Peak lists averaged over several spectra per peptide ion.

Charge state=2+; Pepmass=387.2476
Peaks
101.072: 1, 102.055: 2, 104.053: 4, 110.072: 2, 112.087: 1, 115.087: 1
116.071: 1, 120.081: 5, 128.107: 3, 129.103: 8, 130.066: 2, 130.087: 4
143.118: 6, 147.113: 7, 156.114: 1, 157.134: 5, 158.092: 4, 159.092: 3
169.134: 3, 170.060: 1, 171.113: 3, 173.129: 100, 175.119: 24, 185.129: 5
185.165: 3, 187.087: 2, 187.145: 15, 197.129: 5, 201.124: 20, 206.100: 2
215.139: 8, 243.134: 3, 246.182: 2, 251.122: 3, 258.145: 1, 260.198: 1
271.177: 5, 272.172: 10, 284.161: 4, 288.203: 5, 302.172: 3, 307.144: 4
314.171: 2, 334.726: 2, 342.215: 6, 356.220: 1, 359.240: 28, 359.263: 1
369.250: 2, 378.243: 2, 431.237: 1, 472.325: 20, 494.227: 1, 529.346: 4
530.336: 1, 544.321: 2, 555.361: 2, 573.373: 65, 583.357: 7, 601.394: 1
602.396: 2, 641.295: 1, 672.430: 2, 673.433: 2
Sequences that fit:
1) SLTIAIR 80%
Identified fragments: 175.119 y(1) | 288.203 y(2) | 359.240 y(3) | 472.325 y(4) | 573.373 y(5) | 201.124 b(2) | 302.172 b(3) | 158.092 y(1)-NH3 | 271.177 y(2)-NH3 | 342.215 y(3)-NH3 | 555.361 y(5)-H2O | 334.726 y(6)-H2O^2 | 284.161 b(3)-H2O | 173.129 a(2) | 378.243 precursor-H2O^2 | 157.134 int(IA-CO) | 185.129 int(IA) | 187.145 int(LT-CO) | 197.129 int(LT-H2O) | 215.139 int(LT) | 112.087 immonium R-NH3

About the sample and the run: The biological source of the sample is Escherichia coli. These are HCD spectra.